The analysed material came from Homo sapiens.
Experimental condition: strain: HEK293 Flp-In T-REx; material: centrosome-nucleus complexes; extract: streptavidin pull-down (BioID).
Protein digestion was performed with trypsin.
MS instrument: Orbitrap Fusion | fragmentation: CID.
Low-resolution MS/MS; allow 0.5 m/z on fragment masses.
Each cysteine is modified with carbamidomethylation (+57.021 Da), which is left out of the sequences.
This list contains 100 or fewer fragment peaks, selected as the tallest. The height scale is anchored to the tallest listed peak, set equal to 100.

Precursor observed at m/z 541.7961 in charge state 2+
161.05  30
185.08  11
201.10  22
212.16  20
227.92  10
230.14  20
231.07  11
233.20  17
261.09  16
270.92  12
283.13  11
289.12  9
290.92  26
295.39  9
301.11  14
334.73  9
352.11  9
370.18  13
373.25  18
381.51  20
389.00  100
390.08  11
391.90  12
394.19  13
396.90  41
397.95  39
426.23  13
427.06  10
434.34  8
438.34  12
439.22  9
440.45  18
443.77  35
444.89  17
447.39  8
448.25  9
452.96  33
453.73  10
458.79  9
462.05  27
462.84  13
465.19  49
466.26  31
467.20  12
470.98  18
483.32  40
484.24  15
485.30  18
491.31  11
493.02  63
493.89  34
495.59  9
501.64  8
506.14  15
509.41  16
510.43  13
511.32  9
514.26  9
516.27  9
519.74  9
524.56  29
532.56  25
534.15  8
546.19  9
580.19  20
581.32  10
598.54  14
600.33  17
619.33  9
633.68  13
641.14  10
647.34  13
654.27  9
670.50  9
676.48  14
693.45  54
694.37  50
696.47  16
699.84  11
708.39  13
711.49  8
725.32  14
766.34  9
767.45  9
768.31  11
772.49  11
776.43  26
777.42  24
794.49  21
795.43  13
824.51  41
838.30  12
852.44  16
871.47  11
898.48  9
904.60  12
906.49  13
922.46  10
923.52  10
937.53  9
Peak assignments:
161.05 → y2
289.12 → y3
600.33 → y6
871.47 → y9
212.16 → b2
283.13 → b3
370.18 → b4
483.32 → b5
693.45 → b7
794.49 → b8
922.46 → b9
373.25 → y4-NH3
696.47 → y7-NH3
352.11 → b4-H2O
776.43 → b8-H2O
484.24 → b5 iso1
795.43 → b8 iso1
Candidates:
* NPASLPLTQAA [99%]
Elemental formula: C47H79N13O16 | Monoisotopic mass: 1081.5768 Da | Precursor error: +0.8 ppm | Share of listed intensity explained: 19% | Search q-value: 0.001 | Protein: Treacle protein (TCOF1, Q13428) | Location: 1066-1076 | Organism: Homo sapiens | Termini: one end was not made by the enzyme